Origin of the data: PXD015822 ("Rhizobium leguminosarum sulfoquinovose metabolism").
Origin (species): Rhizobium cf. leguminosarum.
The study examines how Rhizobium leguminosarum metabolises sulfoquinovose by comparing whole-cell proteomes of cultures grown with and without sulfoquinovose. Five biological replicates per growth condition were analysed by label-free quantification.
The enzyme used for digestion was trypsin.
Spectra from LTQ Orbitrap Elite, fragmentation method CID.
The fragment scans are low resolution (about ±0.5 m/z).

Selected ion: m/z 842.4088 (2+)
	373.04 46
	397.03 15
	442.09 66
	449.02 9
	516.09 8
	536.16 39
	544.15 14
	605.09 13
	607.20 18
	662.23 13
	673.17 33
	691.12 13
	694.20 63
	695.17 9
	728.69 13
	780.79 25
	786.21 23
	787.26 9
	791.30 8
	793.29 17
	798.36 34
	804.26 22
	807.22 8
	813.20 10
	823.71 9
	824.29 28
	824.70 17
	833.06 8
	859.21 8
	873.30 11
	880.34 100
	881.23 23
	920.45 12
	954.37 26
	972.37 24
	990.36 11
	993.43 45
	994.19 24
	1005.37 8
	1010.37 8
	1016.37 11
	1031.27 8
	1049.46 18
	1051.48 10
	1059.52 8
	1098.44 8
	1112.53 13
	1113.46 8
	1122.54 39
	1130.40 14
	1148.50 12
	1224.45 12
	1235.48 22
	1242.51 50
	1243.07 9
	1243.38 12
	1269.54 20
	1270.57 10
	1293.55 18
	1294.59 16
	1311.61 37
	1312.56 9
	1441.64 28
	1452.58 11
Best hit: EIGDFEISVSAYPEK, probability 0.99
Modified residues: none; Matched intensity: 58%; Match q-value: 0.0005
Annotated peaks:
mz,ion
880.34,y8
694.20,y6
373.04,y3
993.43,y9
1122.54,y10
536.16,y4
1311.61,b12
673.17,b6-18
1441.64,y13
972.37,b9-18
786.21,b7-18
881.23,y8 isotope
804.26,b7
1269.54,y11
607.20,y5
1049.46,a10
1293.55,b12-18
793.29,y7
1294.59,b12-18 isotope
397.03,b4-18
1130.40,b11-18
544.15,b5-18
691.12,b6
1148.50,b11
990.36,b9
873.30,b8-18
1270.57,y11 isotope
695.17,y6 isotope
787.26,b7-18 isotope
1312.56,b12 isotope